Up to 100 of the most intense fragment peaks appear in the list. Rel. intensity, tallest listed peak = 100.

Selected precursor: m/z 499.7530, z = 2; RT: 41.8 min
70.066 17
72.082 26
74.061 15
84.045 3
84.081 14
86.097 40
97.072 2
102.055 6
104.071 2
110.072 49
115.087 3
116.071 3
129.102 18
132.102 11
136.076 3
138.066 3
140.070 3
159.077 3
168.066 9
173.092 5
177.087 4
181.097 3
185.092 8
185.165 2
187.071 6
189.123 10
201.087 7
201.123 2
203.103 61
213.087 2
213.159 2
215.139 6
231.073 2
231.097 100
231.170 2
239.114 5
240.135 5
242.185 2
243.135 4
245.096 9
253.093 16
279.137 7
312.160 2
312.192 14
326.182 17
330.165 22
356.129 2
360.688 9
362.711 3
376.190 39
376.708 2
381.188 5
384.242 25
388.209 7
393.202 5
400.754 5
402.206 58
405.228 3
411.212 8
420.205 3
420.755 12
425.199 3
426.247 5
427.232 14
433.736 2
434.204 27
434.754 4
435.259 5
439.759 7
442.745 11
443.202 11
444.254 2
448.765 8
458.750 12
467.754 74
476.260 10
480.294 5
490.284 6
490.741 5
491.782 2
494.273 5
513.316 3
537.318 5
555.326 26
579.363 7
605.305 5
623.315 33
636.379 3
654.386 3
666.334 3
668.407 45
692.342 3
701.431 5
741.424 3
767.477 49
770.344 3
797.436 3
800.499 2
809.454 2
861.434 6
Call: HDKIEPM[+15.9949]L [firm, 99%]
Mods: oxidation on M7
Formula: C43H71N11O14S
Calculated monoisotopic mass: 997.4903 Da
Mass error: +1.2 ppm
Explained intensity: 35%
Backbone bonds with an ion: 7 of 7
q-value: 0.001
Protein: Microtubule-actin cross-linking factor 1, isoforms 6/7 (MACF1, O94854)
Residues: 2024-2031
Organism: Homo sapiens
Observed mass: 997.491 Da
Peak assignments: 132.102 (y1); 279.137 (y2); 376.190 (y3); 861.434 (y7); 253.093 (b2); 381.188 (b3); 494.273 (b4); 623.315 (b5); 312.160 (b5 2+); 360.688 (b6 2+); 434.204 (b7 2+); 215.139 (y2-CH4SO); 312.192 (y3-CH4SO); 797.436 (y7-CH4SO); 476.260 (b4-H2O); 605.305 (b5-H2O); 425.199 (b7-H2O 2+); 467.754 (precursor-CH4SO 2+); 490.741 (precursor-H2O 2+); 70.066 (immonium P); 84.045 (immonium E-H2O); 84.081 (immonium K-NH3); 86.097 (immonium L/I); 102.055 (immonium E); 110.072 (immonium H)
Probable co-eluting peptide: TEVLKTHGL (2+, m/z 499.29): 189.123 (y2); 231.097 (b2); 326.182 (y3); 330.165 (b3); 427.232 (y4); 555.326 (y5); 668.407 (y6); 767.477 (y7); 809.454 (b7)

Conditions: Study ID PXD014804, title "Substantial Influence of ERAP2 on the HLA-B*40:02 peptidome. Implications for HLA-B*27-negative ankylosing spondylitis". The sample was sourced from Homo sapiens. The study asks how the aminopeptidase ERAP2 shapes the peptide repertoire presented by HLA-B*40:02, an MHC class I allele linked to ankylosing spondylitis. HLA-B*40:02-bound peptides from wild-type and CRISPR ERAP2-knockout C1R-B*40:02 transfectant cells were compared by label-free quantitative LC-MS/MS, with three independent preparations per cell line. Sample conditions: strain: HMy2.C1R transfected with HLA-B*40:02; material: B lymphoblastoid cells; extract: HLA class I-bound peptides (W6/32 immunoaffinity, acid elution). The samples were not digested with a protease. Acquisition details: instrument Q Exactive, fragmentation HCD.